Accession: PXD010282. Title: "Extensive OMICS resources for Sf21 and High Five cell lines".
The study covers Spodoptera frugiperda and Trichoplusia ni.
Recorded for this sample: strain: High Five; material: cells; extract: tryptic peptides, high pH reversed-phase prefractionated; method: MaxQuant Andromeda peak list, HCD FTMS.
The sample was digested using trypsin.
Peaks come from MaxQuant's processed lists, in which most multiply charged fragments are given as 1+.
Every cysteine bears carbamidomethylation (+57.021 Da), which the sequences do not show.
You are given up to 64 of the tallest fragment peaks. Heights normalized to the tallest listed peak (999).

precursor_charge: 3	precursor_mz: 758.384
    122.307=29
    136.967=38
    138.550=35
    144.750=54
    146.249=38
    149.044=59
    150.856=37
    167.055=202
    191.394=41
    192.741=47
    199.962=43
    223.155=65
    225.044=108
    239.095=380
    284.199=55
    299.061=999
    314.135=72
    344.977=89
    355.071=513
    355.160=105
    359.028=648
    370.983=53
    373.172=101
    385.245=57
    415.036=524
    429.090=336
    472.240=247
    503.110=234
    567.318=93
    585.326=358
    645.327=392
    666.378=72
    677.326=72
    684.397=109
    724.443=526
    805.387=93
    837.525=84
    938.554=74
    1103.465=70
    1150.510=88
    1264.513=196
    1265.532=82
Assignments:
mz,ion
724.443,y7
837.525,y8
938.554,y9
677.326,b5
805.387,b6
1150.510,b9
Match: RYIDEQTEDNATLPSPAPKK, fairly high, 90%
Modifications: none
Calculated monoisotopic mass: 2272.1335 Da
Intensity explained: 12%
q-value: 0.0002
Precursor neutral mass: 2272.130 Da
Order not shown by the fragments: R1-E5, T7-D9, N10-A11, P14-K20